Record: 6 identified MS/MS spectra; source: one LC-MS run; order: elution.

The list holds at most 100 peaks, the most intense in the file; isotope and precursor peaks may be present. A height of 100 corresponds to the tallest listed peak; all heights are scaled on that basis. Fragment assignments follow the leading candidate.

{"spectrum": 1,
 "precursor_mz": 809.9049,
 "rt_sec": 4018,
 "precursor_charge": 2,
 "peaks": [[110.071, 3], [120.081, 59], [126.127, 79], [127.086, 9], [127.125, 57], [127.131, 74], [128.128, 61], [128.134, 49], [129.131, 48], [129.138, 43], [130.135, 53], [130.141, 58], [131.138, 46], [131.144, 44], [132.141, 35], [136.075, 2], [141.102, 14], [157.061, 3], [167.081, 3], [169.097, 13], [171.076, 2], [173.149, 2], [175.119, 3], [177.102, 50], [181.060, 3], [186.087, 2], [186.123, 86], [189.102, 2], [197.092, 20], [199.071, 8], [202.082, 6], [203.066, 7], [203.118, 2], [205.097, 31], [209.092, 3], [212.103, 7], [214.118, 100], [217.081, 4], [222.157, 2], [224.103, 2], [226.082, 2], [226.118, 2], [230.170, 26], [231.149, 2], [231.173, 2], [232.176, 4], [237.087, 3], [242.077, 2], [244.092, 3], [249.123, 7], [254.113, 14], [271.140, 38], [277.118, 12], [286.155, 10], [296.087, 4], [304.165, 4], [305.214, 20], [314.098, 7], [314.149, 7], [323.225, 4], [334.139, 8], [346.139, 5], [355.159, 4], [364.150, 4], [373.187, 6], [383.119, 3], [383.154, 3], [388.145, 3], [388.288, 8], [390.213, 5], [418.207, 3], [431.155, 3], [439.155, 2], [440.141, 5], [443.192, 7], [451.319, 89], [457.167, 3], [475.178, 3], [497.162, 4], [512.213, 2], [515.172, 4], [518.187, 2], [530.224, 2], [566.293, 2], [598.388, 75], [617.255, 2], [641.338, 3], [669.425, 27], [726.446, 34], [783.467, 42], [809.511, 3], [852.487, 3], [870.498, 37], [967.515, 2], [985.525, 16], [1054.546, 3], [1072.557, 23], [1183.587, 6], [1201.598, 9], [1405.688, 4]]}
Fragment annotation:
y1 +K[TMTpro] 451.32
y2 +F 598.39
y3 +A 669.43
y4 +G 726.45
y5 +G 783.47
y6 +S 870.50
y7 +D 985.53
y8 +S 1072.56
y9 +E 1201.60
y11 +GF 1405.69
b2 +NV 214.12
b3 +G 271.14
b4 +F 418.21
y6-H2O 852.49
y7-H2O 967.52
y8-H2O 1054.55
y9-H2O 1183.59
b2-NH3 197.09
b3-NH3 254.11
b5-NH3 530.22
b6-NH3 617.26
a2 186.12
a4 390.21
internal GF-CO 177.10
internal GGA 186.09
internal ES-H2O 199.07
internal SGG 202.08
internal SD 203.07
internal GF 205.10
internal ES 217.08
internal FE-CO 249.12
internal FE 277.12
internal VGF 304.17
internal GFE 334.14
internal FES-H2O 346.14
internal FES 364.15
immonium F 120.08
tag ion 305.21
reporter 126.13
reporter 127.13
reporter 127.13
reporter 128.13
reporter 128.13
reporter 129.13
reporter 129.14
reporter 130.14
reporter 130.14
reporter 131.14
reporter 131.14
reporter 132.14
Assignment: NVGFESDSGGAFK[TMTpro] 99%
PTMs: a TMTpro tag on K13
Chemical formula: C65[13C]7H108N16[15N]2O24
Theoretical neutral mass: 1617.7959 Da
Bond coverage: 11 of 12
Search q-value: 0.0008
Observed mass: 1617.795 Da
Order not shown by the fragments: N1-V2

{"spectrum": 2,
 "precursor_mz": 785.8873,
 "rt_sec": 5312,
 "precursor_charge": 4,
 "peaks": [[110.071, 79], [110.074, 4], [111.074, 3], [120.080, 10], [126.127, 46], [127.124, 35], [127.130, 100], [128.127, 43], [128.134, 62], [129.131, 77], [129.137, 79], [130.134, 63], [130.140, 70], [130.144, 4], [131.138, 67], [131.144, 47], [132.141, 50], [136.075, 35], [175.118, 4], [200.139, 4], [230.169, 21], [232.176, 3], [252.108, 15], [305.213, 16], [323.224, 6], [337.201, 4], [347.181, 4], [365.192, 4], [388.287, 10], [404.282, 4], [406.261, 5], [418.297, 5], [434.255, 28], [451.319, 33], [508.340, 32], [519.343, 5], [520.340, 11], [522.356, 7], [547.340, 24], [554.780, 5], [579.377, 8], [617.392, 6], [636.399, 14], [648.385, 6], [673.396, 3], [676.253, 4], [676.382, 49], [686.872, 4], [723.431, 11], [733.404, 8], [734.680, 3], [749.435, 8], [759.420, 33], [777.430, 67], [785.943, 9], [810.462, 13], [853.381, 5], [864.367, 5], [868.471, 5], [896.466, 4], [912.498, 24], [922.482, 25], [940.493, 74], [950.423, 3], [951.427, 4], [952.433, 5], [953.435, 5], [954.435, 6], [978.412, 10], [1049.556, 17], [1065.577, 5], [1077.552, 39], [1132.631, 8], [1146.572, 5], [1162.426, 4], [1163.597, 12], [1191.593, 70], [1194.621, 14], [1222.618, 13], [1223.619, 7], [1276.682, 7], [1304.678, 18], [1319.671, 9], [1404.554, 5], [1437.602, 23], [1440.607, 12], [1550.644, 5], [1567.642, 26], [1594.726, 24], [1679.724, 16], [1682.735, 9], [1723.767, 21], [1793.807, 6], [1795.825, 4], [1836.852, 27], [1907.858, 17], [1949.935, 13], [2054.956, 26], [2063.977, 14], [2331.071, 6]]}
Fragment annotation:
y1 +K[TMTpro] 451.32
y2 +G 508.34
y3 +A 579.38
y4 +G 636.40
y5 +S 723.43
y6 +S 810.46
y8++ +FE[Cation:Na] 554.78
y13 1594.73
y14 +E 1723.77
y15 +L 1836.85
y16 +L 1949.94
y17 +N 2063.98
b1 +[TMTpro]-E 434.26
b2 +I 547.34
b3 +E 676.38
b4 +T 777.43
b5 +Y 940.49
b6 +H 1077.55
b7 +N 1191.59
b8 +L 1304.68
b17 2331.07
y14-H2O++ 853.38
b4-H2O 759.42
b5-H2O 922.48
a1 406.26
a2 519.34
a3 648.39
a4 749.44
a5 912.50
a6 1049.56
a7 1163.60
a8 1276.68
internal HN 252.11
internal HNL 365.19
immonium H 110.07
immonium F 120.08
immonium Y 136.08
tag ion 305.21
reporter 126.13
reporter 127.12
reporter 127.13
reporter 128.13
reporter 128.13
reporter 129.13
reporter 129.14
reporter 130.13
reporter 130.14
reporter 130.14
reporter 131.14
reporter 131.14
reporter 132.14
immonium H 13C 111.07
Assignment: [TMTpro]-EIETYHNLLEGGQEDFESSGAGK[TMTpro] plus a sodium ion in place of a proton (+21.982 Da), site not determined 90%
Observed mass: 3139.520 Da

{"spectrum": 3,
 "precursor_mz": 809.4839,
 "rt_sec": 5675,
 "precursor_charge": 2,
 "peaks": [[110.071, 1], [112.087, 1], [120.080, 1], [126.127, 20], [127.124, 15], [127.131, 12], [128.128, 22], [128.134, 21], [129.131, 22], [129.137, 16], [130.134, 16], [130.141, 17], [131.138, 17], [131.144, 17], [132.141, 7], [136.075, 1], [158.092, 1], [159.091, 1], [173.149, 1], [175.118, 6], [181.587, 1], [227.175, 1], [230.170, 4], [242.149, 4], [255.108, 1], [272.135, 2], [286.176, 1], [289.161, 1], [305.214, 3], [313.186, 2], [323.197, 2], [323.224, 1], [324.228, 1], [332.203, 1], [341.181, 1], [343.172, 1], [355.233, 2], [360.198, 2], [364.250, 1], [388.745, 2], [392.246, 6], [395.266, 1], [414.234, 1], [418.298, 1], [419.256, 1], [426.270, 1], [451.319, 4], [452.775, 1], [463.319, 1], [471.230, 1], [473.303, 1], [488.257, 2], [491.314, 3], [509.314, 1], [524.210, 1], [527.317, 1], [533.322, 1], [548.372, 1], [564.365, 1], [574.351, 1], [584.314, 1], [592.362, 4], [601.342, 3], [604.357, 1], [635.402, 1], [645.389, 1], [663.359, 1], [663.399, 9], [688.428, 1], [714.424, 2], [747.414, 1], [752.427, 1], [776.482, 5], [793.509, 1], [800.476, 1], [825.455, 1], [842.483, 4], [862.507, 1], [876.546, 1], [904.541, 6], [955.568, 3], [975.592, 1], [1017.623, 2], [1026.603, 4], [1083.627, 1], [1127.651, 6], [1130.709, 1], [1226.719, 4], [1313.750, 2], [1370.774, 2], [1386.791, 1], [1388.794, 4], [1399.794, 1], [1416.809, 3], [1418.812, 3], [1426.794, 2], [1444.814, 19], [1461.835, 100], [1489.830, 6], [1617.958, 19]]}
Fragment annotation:
y1 +R 175.12
y2 +N 289.16
y3 +A 360.20
y4 +Q 488.26
y5 +L 601.34
y6 +L 714.42
y7 +Q 842.48
y8 +L 955.57
y9 +A 1026.60
y10 +T 1127.65
y11 +V 1226.72
b1 +[TMTpro]-S 392.25
b2 +V 491.31
b3 +T 592.36
b4 +A 663.40
b5 +L 776.48
b6 +Q 904.54
b7 +L 1017.62
b8 +L 1130.71
y1-NH3 158.09
y2-NH3 272.14
y3-NH3 343.17
y4-NH3 471.23
y5-NH3 584.31
y7-NH3 825.46
b2-H2O 473.30
b3-H2O 574.35
b4-H2O 645.39
a1 364.25
a2 463.32
a3 564.37
a4 635.40
a6 876.55
prec-H2O++ 800.48
prec 1617.96
internal TAL 286.18
internal ALQ 313.19
internal LQL 355.23
internal TALQ 414.23
internal ALQL 426.27
immonium R-NH3 112.09
tag ion 305.21
reporter 126.13
reporter 127.12
reporter 127.13
reporter 128.13
reporter 128.13
reporter 129.13
reporter 129.14
reporter 130.13
reporter 130.14
reporter 131.14
reporter 131.14
reporter 132.14
Assignment: [TMTpro]-SVTALQLLQANR 99%
PTMs: a TMTpro tag on the N-terminus
Chemical formula: C64[13C]7H125N19[15N]2O21
Theoretical neutral mass: 1616.9534 Da
Bond coverage: 11 of 11
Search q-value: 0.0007
Observed mass: 1616.953 Da
Order not shown by the fragments: none

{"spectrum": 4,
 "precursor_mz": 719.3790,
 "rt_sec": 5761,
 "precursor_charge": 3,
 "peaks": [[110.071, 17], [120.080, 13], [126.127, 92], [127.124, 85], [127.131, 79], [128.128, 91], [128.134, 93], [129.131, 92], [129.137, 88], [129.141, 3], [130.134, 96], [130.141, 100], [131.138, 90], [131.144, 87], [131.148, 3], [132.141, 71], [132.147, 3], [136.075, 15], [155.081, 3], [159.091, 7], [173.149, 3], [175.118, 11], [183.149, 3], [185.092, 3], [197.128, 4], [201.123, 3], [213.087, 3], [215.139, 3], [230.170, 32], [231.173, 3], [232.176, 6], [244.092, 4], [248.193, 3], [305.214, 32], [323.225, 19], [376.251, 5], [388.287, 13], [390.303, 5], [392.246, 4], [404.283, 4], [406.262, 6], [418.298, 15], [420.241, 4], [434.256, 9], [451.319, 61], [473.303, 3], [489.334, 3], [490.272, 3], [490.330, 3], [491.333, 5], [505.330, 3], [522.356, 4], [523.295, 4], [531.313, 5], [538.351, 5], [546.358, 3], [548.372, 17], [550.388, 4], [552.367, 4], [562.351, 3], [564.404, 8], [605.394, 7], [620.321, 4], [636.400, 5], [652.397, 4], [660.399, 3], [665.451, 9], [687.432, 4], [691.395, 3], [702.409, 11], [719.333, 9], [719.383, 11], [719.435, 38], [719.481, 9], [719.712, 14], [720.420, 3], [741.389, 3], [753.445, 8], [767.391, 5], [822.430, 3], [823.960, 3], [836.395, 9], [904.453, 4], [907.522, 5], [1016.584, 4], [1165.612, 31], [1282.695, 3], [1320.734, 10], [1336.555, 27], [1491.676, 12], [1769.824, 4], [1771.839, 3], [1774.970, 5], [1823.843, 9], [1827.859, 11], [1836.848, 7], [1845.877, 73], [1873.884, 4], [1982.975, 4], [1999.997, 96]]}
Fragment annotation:
y1 +K[TMTpro] 451.32
y2 +I 564.40
y3 +T 665.45
y8 1320.73
b1 +[TMTpro]-E 434.26
b5 836.40
b10 1491.68
a1 406.26
prec+++ 719.38
immonium Y 136.08
tag ion 305.21
reporter 126.13
reporter 127.12
reporter 127.13
reporter 128.13
reporter 128.13
reporter 129.13
reporter 129.14
reporter 129.14
reporter 130.13
reporter 130.14
reporter 131.14
reporter 131.14
reporter 131.15
reporter 132.14
reporter 132.15
prec+++ 13C 719.71
Assignment: [TMTpro]-EEASDYLELDTIK[TMTpro] with a sodium ion in place of a proton (+21.982 Da) (unlocalised) 90%
Observed mass: 2155.115 Da

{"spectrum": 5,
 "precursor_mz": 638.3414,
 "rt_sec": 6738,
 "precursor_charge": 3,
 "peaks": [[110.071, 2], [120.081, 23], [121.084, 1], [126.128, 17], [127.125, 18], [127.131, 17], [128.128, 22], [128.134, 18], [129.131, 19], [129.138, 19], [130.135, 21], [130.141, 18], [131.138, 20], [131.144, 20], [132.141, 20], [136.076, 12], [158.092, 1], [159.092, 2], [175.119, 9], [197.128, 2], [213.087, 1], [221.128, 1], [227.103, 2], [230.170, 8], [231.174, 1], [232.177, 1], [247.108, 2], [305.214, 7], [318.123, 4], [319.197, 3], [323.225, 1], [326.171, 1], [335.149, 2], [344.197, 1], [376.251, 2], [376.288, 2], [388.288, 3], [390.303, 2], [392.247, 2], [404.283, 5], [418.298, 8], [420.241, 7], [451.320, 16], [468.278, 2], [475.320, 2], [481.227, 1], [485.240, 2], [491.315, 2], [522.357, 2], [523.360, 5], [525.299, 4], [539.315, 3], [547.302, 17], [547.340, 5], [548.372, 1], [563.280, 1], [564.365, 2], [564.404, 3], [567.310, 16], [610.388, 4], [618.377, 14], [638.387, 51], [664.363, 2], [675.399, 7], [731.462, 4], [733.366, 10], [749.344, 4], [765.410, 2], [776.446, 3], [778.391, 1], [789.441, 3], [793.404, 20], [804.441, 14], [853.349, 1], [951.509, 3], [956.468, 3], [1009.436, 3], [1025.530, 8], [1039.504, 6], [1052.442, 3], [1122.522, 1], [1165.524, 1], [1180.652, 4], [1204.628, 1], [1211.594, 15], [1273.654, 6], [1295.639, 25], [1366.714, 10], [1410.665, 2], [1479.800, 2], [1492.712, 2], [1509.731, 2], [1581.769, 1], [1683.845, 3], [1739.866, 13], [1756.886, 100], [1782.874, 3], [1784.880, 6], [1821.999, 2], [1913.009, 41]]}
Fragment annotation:
y1 +R 175.12
y2 +C[Carbamidomethyl] 335.15
y4 +IV 547.30
y6 +AD 733.37
y11 1295.64
y12 +D 1410.67
y13 +V 1509.73
b1 +[TMTpro]-V 404.28
b3 +VD 618.38
b4 +L 731.46
b8 1180.65
b10 +AD 1366.71
b11 +I 1479.80
y1-NH3 158.09
y2-NH3 318.12
y7-NH3 853.35
y9-NH3 1052.44
y10-NH3 1165.52
y13-NH3 1492.71
a1 376.29
prec 1913.01
tag ion 305.21
reporter 126.13
reporter 127.13
reporter 127.13
reporter 128.13
reporter 128.13
reporter 129.13
reporter 129.14
reporter 130.14
reporter 130.14
reporter 131.14
reporter 131.14
reporter 132.14
Assignment: [TMTpro]-VVDLLAQDADIVC[Carbamidomethyl]R + a sodium ion in place of a proton (+21.982 Da) (site open) 90%
Observed mass: 1912.002 Da

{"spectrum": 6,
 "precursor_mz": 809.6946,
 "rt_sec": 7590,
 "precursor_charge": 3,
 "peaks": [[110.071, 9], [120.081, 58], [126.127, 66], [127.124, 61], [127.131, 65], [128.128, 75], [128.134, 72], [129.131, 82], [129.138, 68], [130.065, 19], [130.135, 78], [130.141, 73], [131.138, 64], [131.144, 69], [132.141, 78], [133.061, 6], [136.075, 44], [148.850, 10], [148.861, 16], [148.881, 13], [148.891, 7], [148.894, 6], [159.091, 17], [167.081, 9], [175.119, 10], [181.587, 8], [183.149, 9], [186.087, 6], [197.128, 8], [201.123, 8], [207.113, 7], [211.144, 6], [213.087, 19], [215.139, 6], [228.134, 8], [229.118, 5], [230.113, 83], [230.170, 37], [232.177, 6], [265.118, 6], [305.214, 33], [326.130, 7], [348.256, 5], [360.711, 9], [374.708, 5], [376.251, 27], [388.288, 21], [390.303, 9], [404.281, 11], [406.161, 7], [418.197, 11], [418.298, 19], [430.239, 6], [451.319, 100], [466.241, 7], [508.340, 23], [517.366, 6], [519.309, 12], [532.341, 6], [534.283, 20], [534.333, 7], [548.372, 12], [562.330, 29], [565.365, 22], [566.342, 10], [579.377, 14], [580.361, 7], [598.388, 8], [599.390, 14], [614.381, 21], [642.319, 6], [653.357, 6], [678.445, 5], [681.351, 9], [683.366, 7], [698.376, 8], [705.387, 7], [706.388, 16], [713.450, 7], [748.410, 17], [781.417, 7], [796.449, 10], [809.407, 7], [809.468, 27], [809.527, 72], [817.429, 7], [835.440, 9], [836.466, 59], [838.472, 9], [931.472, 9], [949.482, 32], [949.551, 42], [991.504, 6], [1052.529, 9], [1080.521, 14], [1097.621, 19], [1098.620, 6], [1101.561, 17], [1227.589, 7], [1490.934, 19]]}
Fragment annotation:
y2 +PN 230.11
b1 +[TMTpro]-A 376.25
b2 +W 562.33
b3 +W 748.41
b4 +S 835.44
b5 +N 949.48
b6 +M 1080.52
b7 +F 1227.59
y2-NH3 213.09
b4-H2O 817.43
b5-H2O 931.47
a1 348.26
a2 534.33
a6 1052.53
immonium F 120.08
immonium Y 136.08
immonium W 159.09
tag ion 305.21
reporter 126.13
reporter 127.12
reporter 127.13
reporter 128.13
reporter 128.13
reporter 129.13
reporter 129.14
reporter 130.14
reporter 130.14
reporter 131.14
reporter 131.14
reporter 132.14
Assignment: [TMTpro]-AWWSNMFSFDNYEGSAPN 90%
PTMs: a TMTpro tag on the N-terminus
Chemical formula: C105[13C]7H148N24[15N]2O33S
Theoretical neutral mass: 2426.0598 Da
Bond coverage: 8 of 17
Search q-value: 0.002
Observed mass: 2426.062 Da
Order not shown by the fragments: S8-A16, P17-N18

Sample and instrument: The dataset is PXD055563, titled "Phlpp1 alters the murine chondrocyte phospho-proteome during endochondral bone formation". Derived from Mus musculus. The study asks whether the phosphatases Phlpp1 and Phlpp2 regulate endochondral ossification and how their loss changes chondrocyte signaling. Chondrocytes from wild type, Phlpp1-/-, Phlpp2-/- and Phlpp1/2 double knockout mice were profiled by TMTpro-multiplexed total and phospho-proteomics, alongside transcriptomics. The sample: material: chondrocytes; extract: total protein (unenriched); fraction: 04. Digestion: trypsin. Acquisition was done on Orbitrap Fusion Lumos.